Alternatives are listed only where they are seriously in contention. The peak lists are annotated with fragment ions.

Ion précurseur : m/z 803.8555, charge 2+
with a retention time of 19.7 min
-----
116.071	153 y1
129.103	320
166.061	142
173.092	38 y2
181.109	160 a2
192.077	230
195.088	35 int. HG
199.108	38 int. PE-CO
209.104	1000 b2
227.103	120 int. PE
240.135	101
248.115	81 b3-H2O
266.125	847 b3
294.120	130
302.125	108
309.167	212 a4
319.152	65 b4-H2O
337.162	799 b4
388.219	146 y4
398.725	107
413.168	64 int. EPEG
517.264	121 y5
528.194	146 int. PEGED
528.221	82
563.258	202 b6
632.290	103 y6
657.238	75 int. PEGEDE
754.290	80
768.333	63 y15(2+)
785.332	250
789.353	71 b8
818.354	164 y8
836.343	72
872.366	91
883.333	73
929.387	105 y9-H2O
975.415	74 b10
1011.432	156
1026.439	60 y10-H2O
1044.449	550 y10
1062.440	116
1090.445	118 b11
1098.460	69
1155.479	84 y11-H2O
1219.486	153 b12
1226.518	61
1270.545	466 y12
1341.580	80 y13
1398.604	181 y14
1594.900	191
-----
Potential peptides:
1. AHGAPEPEGEDEKSGP: near certain, 99%
PTMs: none
Elemental formula: C66H99N19O28
Monoisotopic mass: 1605.6907 Da
Precursor mass error: +3.6 ppm
Intensity explained: 73%
Backbone bonds with an ion: 11 of 15
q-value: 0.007
Organism: Homo sapiens
Precursor neutral mass: 1605.696 Da

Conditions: Taxon: Homo sapiens. The study examines how the DNA double strand break inducer etoposide changes phosphorylation of the NF-kB subunit RelA and its binding partners over time in U2OS cells. HA-RelA was immunoprecipitated from cells treated with etoposide for 30, 60 or 120 min or with DMSO vehicle, with three biological replicates each. Phosphopeptides were then quantified label-free. The sample: strain: U2OS; material: cells; genotype: stable HA-RelA expression; treatment: etoposide; dose: 50 µM; time: 120 min; medium: DMEM with 10% FBS; extract: anti-HA RelA immunoprecipitation, TiO2 phosphopeptide enrichment. enzyme=trypsin. Acquisition details: instrument Q Exactive HF, fragmentation HCD.